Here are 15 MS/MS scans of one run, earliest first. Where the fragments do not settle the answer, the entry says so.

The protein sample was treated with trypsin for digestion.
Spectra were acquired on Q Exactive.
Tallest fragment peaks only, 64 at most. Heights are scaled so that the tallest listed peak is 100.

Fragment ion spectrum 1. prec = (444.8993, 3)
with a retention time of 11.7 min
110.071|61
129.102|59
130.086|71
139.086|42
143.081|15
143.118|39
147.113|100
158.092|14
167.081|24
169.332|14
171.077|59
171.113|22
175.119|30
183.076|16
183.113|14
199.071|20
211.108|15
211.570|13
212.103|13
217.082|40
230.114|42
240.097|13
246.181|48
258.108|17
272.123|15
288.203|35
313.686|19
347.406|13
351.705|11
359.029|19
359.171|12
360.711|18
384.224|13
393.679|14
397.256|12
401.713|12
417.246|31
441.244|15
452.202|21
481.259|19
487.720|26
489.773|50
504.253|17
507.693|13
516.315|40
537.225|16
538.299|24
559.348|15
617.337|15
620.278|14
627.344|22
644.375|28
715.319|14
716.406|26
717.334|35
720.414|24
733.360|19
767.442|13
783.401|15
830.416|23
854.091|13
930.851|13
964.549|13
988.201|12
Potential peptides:
#1 ST(-h2o)SPPNHAEAIVK | weak
#2 S(-h2o)TSPPNHAEAIVK | very weak
#3 STS(-h2o)PPNHAEAIVK | very weak
Neutral mass: 1331.676 Da
Labelled peaks for the leading candidate: imm H at 110.071 | y1-H2O at 129.102 | y1-NH3 at 130.086 | a2 at 143.081 | y1 at 147.113 | b2 at 171.077 | a3 at 230.114 | b3-H2O at 240.097 | y2 at 246.181 | b3 at 258.108 | internal AEA at 272.123 | y7 2+ at 384.224 | y8 2+ at 441.244 | b9 2+ at 452.202 | y9-NH3 2+ at 481.259 | b10 2+ at 487.720 | y9 2+ at 489.773 | y10 2+ at 538.299 | y5 at 559.348 | internal PNHAEA at 620.278 | y7 at 767.442

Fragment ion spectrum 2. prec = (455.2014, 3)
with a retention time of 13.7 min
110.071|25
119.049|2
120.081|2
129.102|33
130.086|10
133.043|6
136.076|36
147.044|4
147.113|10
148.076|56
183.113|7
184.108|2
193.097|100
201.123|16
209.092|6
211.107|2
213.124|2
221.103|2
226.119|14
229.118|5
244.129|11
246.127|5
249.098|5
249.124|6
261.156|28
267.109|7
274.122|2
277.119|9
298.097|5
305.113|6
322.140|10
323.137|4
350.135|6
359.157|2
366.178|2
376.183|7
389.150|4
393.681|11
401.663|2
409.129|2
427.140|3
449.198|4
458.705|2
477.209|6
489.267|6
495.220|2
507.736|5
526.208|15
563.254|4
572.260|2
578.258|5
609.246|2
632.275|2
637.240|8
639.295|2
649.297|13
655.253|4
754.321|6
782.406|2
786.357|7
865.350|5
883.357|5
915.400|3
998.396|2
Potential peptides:
#1 (cam)-YEVEHC(cam)LDNK | moderate
#2 YE(cam)VEHC(cam)LDNK | very weak
Neutral mass: 1362.582 Da
Labelled peaks for the leading candidate: imm H at 110.071 | y1-H2O at 129.102 | y1-NH3 at 130.086 | imm C(cam) at 133.043 | imm Y at 136.076 | y1 at 147.113 | a1 at 193.097 | internal EV-CO at 201.123 | internal EV-H2O at 211.107 | internal EV at 229.118 | y2-NH3 at 244.129 | internal C(cam)L-CO at 246.127 | internal EH-H2O at 249.098 | y2 at 261.156 | internal EH at 267.109 | internal C(cam)L at 274.122 | internal HC(cam) at 298.097 | a2 at 322.140 | b2 at 350.135 | y3-NH3 at 359.157 | internal VEH at 366.178 | y3 at 376.183 | internal C(cam)LD at 389.150 | y6 2+ at 393.681 | internal EHC(cam)-H2O at 409.129 | internal EHC(cam) at 427.140 | b3 at 449.198 | y4 at 489.267 | internal EVEH at 495.220 | y8 2+ at 507.736 | internal VEHC(cam) at 526.208 | y9-H2O 2+ at 563.254 | y9 2+ at 572.260 | b9 2+ at 609.246 | y5-NH3 at 632.275 | y5 at 649.297 | y6 at 786.357 | y7 at 915.400

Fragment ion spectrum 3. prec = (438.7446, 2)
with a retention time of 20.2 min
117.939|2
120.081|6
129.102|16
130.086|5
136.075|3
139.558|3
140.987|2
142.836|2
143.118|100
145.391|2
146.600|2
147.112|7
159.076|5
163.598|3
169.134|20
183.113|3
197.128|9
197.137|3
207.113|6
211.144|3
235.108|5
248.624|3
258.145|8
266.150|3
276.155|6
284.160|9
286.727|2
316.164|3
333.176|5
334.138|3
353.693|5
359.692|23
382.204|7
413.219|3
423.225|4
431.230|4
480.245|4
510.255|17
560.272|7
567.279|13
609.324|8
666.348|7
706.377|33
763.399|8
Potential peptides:
#1 (cam)-IPVSFEK | moderate
Neutral mass: 875.475 Da
Labelled peaks: imm F at 120.081 | y1-H2O at 129.102 | y1-NH3 at 130.086 | a1 at 143.118 | y1 at 147.112 | internal PV-CO at 169.134 | internal PV at 197.128 | internal SF-CO at 207.113 | internal SF at 235.108 | y2-H2O at 258.145 | internal PVS-H2O at 266.150 | y2 at 276.155 | internal PVS at 284.160 | y6 2+ at 353.693 | y3 at 423.225 | internal PVSF at 431.230 | y4 at 510.255 | internal PVSFE at 560.272 | y5 at 609.324 | y6 at 706.377

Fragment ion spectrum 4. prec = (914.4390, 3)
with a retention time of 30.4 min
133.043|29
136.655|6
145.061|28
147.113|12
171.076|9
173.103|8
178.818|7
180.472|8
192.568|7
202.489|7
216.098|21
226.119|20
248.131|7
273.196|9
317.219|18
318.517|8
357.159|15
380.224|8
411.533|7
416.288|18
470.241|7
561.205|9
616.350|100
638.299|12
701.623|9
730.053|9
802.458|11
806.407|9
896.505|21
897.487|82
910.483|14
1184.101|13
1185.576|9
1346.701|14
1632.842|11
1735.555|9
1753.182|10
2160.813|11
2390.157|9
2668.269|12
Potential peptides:
#1 SGAC(cam)TGGGQFSVSLSN(deam)GKQDSEGIVAVK | strong
#2 SGAC(cam)TGGGQFSVSLSNGKQ(deam)DSEGIVAVK | very weak
PTMs: carbamidomethylation on C4 and deamidation on N16
Precursor error: -0.8 ppm
Neutral mass: 2740.295 Da
Labelled peaks for the leading candidate: imm C(cam) at 133.043 | b2 at 145.061 | y1 at 147.113 | b3 at 216.098 | y3 at 317.219 | y4 at 416.288 | y16 at 1632.842

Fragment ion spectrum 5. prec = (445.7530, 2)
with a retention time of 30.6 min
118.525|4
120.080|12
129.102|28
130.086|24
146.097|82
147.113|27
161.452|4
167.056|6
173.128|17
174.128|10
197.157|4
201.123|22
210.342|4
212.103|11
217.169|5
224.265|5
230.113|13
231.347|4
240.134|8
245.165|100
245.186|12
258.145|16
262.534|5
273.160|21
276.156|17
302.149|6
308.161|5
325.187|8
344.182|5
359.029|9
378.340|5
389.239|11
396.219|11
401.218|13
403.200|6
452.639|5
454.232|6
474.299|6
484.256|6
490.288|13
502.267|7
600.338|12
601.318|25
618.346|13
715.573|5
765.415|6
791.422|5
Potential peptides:
#1 (+26)-VFQTLEK | strong
PTMs: an acetaldehyde adduct on the N-terminus
Precursor error: +0.6 ppm
Neutral mass: 889.491 Da
Labelled peaks: imm F at 120.080 | y1-H2O at 129.102 | y1-NH3 at 130.086 | y1 at 147.113 | internal QT-H2O at 212.103 | internal QT at 230.113 | a2 at 245.165 | y2-H2O at 258.145 | b2 at 273.160 | y2 at 276.156 | internal TLE at 344.182 | y3 at 389.239 | b3 at 401.218 | b4-H2O at 484.256 | y4 at 490.288 | b4 at 502.267 | y5-H2O at 600.338 | y5-NH3 at 601.318 | y5 at 618.346 | y6 at 765.415

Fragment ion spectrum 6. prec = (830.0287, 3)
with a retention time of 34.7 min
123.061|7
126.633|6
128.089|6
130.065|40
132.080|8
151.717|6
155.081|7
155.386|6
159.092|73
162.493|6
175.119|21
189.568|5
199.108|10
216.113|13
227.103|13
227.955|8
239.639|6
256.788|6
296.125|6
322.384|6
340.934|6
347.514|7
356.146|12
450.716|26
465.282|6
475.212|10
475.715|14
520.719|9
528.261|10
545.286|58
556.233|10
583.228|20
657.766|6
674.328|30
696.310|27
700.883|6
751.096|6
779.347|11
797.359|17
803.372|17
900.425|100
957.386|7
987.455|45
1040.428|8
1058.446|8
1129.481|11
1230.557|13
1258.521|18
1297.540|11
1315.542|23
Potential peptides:
#1 SWDH(cam)LTC(cam)TAEGWSPEEPC(cam)LR | very weak
#2 (cam)-SWDHLTC(cam)TAEGWSPEEPC(cam)LR | very weak
#3 SWD(cam)HLTC(cam)TAEGWSPEEPC(cam)LR | very weak
Neutral mass: 2487.064 Da
Labelled peaks for the leading candidate: imm W at 159.092 | y1 at 175.119 | internal PE-CO at 199.108 | internal PE at 227.103 | internal PEE at 356.146 | y7 2+ at 450.716 | b8-H2O 2+ at 520.719 | y4-NH3 at 528.261 | y4 at 545.286 | b9-H2O 2+ at 556.233 | b4 at 583.228 | y5 at 674.328 | b5 at 696.310 | b6-H2O at 779.347 | b6 at 797.359 | y6 at 803.372 | y7 at 900.425 | b7 at 957.386 | y8 at 987.455 | b8-H2O at 1040.428 | b8 at 1058.446 | b9 at 1129.481 | y10 at 1230.557 | b10 at 1258.521 | b11-H2O at 1297.540 | b11 at 1315.542

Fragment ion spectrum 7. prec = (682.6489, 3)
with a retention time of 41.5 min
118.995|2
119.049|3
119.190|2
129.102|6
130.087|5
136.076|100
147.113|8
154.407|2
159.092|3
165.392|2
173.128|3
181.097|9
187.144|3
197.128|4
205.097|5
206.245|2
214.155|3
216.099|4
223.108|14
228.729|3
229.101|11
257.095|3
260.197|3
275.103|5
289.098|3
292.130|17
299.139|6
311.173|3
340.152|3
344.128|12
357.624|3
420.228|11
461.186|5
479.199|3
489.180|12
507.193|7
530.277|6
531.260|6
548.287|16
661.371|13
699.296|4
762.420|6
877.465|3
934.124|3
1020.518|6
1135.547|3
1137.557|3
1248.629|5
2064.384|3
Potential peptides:
#1 C(pyrocam)LSYYQLDGSNTIQC(cam)IK | moderate
Neutral mass: 2044.925 Da
Labelled peaks: y1-H2O at 129.102 | y1-NH3 at 130.087 | imm Y at 136.076 | y1 at 147.113 | internal NT at 216.099 | a2 at 229.101 | b2 at 257.095 | y2 at 260.197 | internal QC(cam) at 289.098 | internal YQ at 292.130 | b3 at 344.128 | y3 at 420.228 | a4 at 479.199 | b4-H2O at 489.180 | b4 at 507.193 | y4-H2O at 530.277 | y4-NH3 at 531.260 | y4 at 548.287 | y5 at 661.371 | y6 at 762.420 | y9 at 1020.518 | y10 at 1135.547 | y11 at 1248.629

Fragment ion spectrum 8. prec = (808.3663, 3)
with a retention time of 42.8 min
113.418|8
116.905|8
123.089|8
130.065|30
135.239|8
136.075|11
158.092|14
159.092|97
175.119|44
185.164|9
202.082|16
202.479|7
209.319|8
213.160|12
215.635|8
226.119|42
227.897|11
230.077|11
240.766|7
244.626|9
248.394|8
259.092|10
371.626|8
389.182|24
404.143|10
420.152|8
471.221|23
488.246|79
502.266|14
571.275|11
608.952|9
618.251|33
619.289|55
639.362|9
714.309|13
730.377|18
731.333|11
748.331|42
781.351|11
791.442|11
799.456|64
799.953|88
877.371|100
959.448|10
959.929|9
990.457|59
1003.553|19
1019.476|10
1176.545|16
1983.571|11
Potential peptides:
#1 GD(cam)PQYLLDSNSWIEEMPSER | weak
#2 (cam)-GDPQYLLDSNSWIEEMPSER | very weak
Neutral mass: 2422.077 Da
Labelled peaks for the leading candidate: imm Y at 136.075 | y1-NH3 at 158.092 | imm W at 159.092 | y1 at 175.119 | a2 at 202.082 | internal PQ at 226.119 | b2 at 230.077 | y4 2+ at 244.626 | internal EE at 259.092 | internal PQY at 389.182 | internal DSNS at 404.143 | y4-NH3 at 471.221 | y4 at 488.246 | internal PQYL at 502.266 | b5 at 618.251 | y5 at 619.289 | b6-NH3 at 714.309 | internal PQYLLD at 730.377 | b6 at 731.333 | y6 at 748.331 | y7 at 877.371 | b8 at 959.448 | y8 at 990.457 | y9 at 1176.545

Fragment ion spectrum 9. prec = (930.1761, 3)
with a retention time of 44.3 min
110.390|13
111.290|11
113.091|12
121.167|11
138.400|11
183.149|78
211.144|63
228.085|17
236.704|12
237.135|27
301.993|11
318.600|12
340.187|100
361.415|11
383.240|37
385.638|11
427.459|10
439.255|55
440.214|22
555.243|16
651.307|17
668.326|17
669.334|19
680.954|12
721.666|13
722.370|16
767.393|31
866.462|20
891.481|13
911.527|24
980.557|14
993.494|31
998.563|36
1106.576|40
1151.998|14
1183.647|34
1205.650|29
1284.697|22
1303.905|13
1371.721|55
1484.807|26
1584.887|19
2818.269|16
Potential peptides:
#1 PIEVPLNDDLVVLSTGQSSGLATVHVK | very strong
PTMs: none
Precursor error: +1.7 ppm
Neutral mass: 2787.506 Da
Labelled peaks: a2 at 183.149 | b2 at 211.144 | internal VH at 237.135 | b3 at 340.187 | y3 at 383.240 | b4 at 439.255 | internal PLND at 440.214 | internal PLNDD at 555.243 | internal PLNDDL at 668.326 | y9 at 911.527 | y10-H2O at 980.557 | b9 at 993.494 | y10 at 998.563 | b10 at 1106.576 | y12 at 1183.647 | b11 at 1205.650 | y13 at 1284.697 | y14 at 1371.721 | y15 at 1484.807

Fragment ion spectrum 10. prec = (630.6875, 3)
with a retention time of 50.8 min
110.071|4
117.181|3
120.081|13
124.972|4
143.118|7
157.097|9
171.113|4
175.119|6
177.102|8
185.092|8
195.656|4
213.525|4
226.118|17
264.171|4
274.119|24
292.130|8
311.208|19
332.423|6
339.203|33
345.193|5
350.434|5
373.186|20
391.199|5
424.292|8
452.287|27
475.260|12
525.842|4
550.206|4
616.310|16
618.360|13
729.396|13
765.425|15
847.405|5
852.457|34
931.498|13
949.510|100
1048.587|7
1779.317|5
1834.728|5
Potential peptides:
#1 (cam)-FSVPAGILVPSFGTLTAR | moderate
Neutral mass: 1889.041 Da
Labelled peaks: imm F at 120.081 | internal GI-CO at 143.118 | internal PS-CO at 157.097 | internal GI at 171.113 | y1 at 175.119 | a1 at 177.102 | internal PS at 185.092 | internal PAG at 226.118 | b2-H2O at 274.119 | b2 at 292.130 | internal PAGI at 339.203 | b3-H2O at 373.186 | b3 at 391.199 | internal PAGIL at 452.287 | y9 2+ at 475.260 | b6 at 616.310 | y6 at 618.360 | b7 at 729.396 | y7 at 765.425 | y8 at 852.457 | y9-H2O at 931.498 | y9 at 949.510 | y10 at 1048.587

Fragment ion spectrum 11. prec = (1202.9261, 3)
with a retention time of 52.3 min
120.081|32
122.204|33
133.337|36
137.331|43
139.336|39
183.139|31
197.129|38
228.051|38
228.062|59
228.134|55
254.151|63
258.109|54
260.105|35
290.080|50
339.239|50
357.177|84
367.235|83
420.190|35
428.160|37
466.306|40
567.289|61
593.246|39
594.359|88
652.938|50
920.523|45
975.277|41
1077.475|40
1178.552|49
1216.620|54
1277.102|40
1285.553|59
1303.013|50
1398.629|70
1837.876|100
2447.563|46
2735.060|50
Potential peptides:
#1 EC(cam)VGFGAVQEVPVGLVQPASAILYDYYNPEH(cam)K | very weak
#2 EC(cam)VGFGAVQEVPVGLVQPASAILYDYYNPE(cam)HK | very weak
Neutral mass: 3605.756 Da
Labelled peaks for the leading candidate: imm F at 120.081 | internal GAV at 228.134 | internal PVG at 254.151 | b2 at 290.080 | internal VQE at 357.177 | internal PVGL at 367.235 | b4-H2O at 428.160 | internal PVGLV at 466.306 | y4 at 567.289 | b5 at 593.246 | internal PVGLVQ at 594.359 | b10 at 1077.475 | y9 at 1285.553 | y10 at 1398.629 | y15 at 1837.876

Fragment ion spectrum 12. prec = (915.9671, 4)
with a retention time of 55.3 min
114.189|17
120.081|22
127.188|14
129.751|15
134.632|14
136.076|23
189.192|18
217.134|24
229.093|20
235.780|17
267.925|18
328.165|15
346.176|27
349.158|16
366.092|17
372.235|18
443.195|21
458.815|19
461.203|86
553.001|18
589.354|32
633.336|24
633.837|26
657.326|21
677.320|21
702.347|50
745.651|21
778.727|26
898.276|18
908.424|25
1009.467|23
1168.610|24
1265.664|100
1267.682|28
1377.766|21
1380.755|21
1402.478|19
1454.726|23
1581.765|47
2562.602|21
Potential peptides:
#1 NNQN(deam)SIHVTPTFQVPFTDLQIPSYTLDLSEIK | weak
#2 NNQ(deam)NSIHVTPTFQVPFTDLQIPSYTLDLSEIK | very weak
Neutral mass: 3659.839 Da
Labelled peaks for the leading candidate: imm F at 120.081 | imm Y at 136.076 | b2 at 229.093 | internal PTF-H2O at 328.165 | internal PTF at 346.176 | internal PFTD at 461.203 | y5 at 589.354 | y11 2+ at 633.336 | y11 2+ isotope at 633.837 | internal PFTDLQ at 702.347 | b8 at 908.424 | b9 at 1009.467 | y10 at 1168.610 | y11 at 1265.664 | b14 at 1581.765

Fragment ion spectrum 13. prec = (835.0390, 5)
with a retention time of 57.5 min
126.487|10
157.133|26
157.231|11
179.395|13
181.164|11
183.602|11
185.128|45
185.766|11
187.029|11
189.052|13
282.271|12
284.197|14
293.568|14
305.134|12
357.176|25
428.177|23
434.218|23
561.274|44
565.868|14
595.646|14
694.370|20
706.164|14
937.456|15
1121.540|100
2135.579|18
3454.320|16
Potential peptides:
#1 ALVEQVDQLLTDYEIKDGHVILQLNSIPSNEFLC(cam)VR picked at isotope +2 | weak
Neutral mass: 4170.159 Da (M+2 peak)
Labelled peaks: a2 at 157.133 | b2 at 185.128 | b3 at 284.197 | internal VEQ at 357.176 | internal PSNE at 428.177 | y3 at 434.218 | y9 2+ at 561.274 | y5 at 694.370 | y7 at 937.456 | y9 at 1121.540

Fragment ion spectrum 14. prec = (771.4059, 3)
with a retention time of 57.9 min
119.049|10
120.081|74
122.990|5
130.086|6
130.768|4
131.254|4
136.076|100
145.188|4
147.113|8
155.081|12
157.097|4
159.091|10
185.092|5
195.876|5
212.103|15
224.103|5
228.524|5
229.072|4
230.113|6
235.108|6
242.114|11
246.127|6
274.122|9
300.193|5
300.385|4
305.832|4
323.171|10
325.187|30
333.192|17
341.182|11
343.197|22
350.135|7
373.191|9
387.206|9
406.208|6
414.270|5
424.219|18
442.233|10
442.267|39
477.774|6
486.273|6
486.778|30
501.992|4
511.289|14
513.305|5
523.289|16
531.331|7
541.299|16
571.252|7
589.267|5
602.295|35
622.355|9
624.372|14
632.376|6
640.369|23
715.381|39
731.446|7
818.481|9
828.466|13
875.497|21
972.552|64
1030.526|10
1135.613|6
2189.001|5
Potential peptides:
#1 (cam)-ATLVC(cam)LISDFYPGSVTVVWK | moderate
Neutral mass: 2311.196 Da
Labelled peaks: imm F at 120.081 | y1-NH3 at 130.086 | imm Y at 136.076 | y1 at 147.113 | internal PG at 155.081 | imm W at 159.091 | b2-H2O at 212.103 | internal PGS-H2O at 224.103 | b2 at 230.113 | internal PGS at 242.114 | internal C(cam)L-CO at 246.127 | internal C(cam)L at 274.122 | internal VTV at 300.193 | b3-H2O at 325.187 | y2 at 333.192 | internal PGSV at 341.182 | b3 at 343.197 | internal SDF at 350.135 | internal LVC(cam) at 373.191 | internal C(cam)LI at 387.206 | a4 at 414.270 | internal PGSVT at 442.233 | b4 at 442.267 | y9-H2O 2+ at 477.774 | internal LVC(cam)L at 486.273 | y9 2+ at 486.778 | y4 at 531.331 | internal PGSVTV at 541.299 | b5 at 602.295 | y5 at 632.376 | b6 at 715.381 | y6 at 731.446 | y7 at 818.481 | b7 at 828.466 | y8 at 875.497 | y9 at 972.552 | b9 at 1030.526 | y10 at 1135.613

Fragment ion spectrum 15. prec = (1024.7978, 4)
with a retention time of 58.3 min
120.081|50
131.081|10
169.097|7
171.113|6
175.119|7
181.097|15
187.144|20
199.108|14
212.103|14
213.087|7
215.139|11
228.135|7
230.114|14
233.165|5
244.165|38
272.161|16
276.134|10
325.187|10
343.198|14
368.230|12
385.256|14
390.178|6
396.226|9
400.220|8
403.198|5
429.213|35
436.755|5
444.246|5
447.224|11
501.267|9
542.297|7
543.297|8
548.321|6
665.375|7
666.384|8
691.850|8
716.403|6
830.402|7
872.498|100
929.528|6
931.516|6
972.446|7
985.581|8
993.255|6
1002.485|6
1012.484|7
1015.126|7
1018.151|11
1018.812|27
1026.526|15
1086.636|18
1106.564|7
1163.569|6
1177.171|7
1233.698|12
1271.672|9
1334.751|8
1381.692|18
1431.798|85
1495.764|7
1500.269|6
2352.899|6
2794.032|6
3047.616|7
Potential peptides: none found
Neutral mass: 4095.162 Da